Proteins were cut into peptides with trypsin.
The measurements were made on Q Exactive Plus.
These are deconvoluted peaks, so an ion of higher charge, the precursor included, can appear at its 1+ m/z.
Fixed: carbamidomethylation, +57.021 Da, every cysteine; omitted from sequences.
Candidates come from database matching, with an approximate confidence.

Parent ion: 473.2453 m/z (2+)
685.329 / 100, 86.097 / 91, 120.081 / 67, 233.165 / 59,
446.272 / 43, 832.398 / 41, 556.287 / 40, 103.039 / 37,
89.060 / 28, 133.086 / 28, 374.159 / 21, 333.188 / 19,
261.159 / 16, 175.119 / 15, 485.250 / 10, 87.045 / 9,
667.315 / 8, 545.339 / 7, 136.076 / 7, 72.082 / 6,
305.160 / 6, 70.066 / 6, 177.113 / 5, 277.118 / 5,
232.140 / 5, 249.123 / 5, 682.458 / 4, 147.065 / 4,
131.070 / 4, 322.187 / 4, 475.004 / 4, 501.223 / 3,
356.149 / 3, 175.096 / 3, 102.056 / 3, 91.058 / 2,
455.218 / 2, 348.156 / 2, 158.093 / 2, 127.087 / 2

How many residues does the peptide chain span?
Its length is 7 residues.

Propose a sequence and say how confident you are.
LFEAYFR (99%)

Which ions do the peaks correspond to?
L/I immonium	86.097
E immonium	102.056
F immonium	120.081
Y immonium	136.076
y1-NH3	158.093
y1	175.119
a2	233.165
internal-FE-CO	249.123
b2	261.159
internal-FE	277.118
y2-NH3	305.160
y2	322.187
internal-FEA	348.156
y3	485.250
y4	556.287
y5-H2O	667.315
y5	685.329
y6	832.398

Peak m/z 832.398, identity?
At m/z 832.398: y6, corresponding to the last 6 residues (FEAYFR), charge 1+.

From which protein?
Aminopeptidase (lap, Q9HZQ8), residues 402 to 408.

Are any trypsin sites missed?
No missed sites.

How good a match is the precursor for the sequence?
The calculated m/z is 473.2451, so the error is +0.5 ppm.